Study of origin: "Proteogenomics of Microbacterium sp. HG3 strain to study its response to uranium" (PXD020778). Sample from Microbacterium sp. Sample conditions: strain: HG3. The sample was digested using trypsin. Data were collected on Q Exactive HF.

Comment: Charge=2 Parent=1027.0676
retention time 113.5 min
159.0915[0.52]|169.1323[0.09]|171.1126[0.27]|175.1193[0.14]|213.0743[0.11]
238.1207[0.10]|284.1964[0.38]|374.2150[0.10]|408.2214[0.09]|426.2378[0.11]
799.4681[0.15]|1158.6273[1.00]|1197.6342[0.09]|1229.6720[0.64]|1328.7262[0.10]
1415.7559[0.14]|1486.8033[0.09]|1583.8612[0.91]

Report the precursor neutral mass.
2052.121 Da, i.e. (m/z − 1.00728) × 2.

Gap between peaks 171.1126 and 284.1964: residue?
Gap 113.0838: leucine or isoleucine (L/I), residue mass 113.0841.

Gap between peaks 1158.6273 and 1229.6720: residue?
The residue mass of alanine (A) is 71.0371, which matches the gap of 71.0447.

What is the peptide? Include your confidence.
1) GLIWPASVAPFDVQVVAAGR (prob. 99%)

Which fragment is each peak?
[(1158.6273, "y11"), (1583.8612, "y16"), (1229.6720, "y12"), (159.0915, "imm W"), (284.1964, "b3"), (171.1126, "b2"), (799.4681, "y8"), (175.1193, "y1"), (1415.7559, "y14"), (426.2378, "PASVA internal"), (1328.7262, "y13"), (374.2150, "y4"), (1486.8033, "y15")]

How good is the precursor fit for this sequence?
The deviation from the calculated m/z of 1027.0651 is +2.4 ppm.